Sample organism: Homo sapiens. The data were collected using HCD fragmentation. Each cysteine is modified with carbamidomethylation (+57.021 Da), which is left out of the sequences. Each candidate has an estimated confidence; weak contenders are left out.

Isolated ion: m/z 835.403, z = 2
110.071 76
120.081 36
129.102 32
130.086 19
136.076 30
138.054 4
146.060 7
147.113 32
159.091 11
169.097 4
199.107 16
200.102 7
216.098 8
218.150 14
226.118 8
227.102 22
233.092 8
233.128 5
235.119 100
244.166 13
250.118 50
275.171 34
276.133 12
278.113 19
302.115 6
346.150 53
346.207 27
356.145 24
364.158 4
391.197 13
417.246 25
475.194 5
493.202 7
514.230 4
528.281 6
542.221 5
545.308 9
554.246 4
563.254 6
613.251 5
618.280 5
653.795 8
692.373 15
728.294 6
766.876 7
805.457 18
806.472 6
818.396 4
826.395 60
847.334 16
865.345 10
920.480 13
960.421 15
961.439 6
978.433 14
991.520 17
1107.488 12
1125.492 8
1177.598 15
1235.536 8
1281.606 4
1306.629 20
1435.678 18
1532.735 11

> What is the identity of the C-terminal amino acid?
K (lysine).

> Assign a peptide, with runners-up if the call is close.
HPEEWADLFQAAGAK [secure, 99%]

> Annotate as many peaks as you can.
110.071	immonium H
120.081	immonium F
129.102	y1-H2O
130.086	y1-NH3
147.113	y1
159.091	immonium W
199.107	internal PE-CO
200.102	internal QA
218.150	y2
227.102	internal PE
235.119	b2
275.171	y3
276.133	internal FQ
346.150	b3-H2O
346.207	y4
356.145	internal PEE
364.158	b3
417.246	y5
475.194	b4-H2O
493.202	b4
528.281	y6-NH3
542.221	internal PEEW
545.308	y6
554.246	b9-H2O++
563.254	b9++
618.280	b10-H2O++
653.795	b11-H2O++
692.373	y7
766.876	y14++
805.457	y8
826.395	p-H2O++
847.334	b7-H2O
865.345	b7
920.480	y9
960.421	b8-H2O
978.433	b8
991.520	y10
1107.488	b9-H2O
1125.492	b9
1177.598	y11
1235.536	b10-H2O
1306.629	y12
1435.678	y13
1532.735	y14

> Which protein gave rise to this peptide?
Tissue alpha-L-fucosidase (FUCA1, P04066), residues 116 to 130.

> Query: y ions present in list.
y1, y2, y3, y4, y5, y6, y7, y8, y9, y10, y11, y12, y13 and y14.

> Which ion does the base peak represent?
For m/z 235.119, the assignment is b2: the first 2 residues (HP), charge 1+.